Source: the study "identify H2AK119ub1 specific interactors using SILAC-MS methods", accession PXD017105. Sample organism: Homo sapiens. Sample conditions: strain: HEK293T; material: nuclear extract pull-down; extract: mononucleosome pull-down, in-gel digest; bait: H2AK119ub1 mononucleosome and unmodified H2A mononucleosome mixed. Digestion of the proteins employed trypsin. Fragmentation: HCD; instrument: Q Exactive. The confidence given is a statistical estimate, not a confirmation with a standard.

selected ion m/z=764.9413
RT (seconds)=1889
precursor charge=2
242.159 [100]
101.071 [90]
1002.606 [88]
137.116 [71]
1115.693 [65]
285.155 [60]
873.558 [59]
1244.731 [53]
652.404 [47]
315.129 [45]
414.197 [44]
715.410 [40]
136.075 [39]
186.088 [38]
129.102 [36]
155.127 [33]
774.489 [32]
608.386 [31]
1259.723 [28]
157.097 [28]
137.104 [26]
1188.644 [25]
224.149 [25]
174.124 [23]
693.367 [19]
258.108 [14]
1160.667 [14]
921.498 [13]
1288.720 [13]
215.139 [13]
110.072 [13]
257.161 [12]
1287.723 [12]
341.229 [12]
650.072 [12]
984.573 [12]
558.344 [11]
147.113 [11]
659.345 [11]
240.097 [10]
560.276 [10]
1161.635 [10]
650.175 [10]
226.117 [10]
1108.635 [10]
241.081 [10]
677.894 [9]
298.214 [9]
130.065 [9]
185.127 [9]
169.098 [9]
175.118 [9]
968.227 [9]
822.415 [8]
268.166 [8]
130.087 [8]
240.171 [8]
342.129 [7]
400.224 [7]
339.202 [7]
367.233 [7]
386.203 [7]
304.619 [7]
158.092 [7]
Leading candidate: VGQEIEVR[Label:13C(6)15N(4)]PGIVSK[Label:13C(6)15N(2)] (confidence 99%)
Modifications: a heavy SILAC label on R8 and a heavy SILAC label on K14
Molecular formula: C54[13C]12H115N13[15N]6O21
Monoisotopic mass: 1527.8740 Da
Precursor mass error: -3.9 ppm
Intensity explained: 73%
Protein match: Eukaryotic translation initiation factor 2 subunit 3 (EIF2S3, P41091)
Residues: 290-303
Protein's organism: Homo sapiens
Residues whose order the peaks leave open: P9-I11
Fragment annotation: immonium Q 101.071 | a2 129.102 | y1-H2O 137.116 | y1 155.127 | b2 157.097 | int GQ-CO 158.092 | int GQ 186.088 | y2-H2O 224.149 | int QE-H2O 240.097 | y2 242.159 | a3 257.161 | int QE 258.108 | int PGI 268.166 | b3 285.155 | int GQE 315.129 | y3 341.229 | int PGIV 367.233 | a4 386.203 | b4 414.197 | y10^2 558.344 | y6 608.386 | y12-H2O^2 677.894 | y13^2 715.410 | y7 774.489 | y8 873.558 | b8 921.498 | y9 1002.606 | y10 1115.693 | a11 1160.667 | b11 1188.644 | y11 1244.731 | b12 1287.723 | b12 M+1 1288.720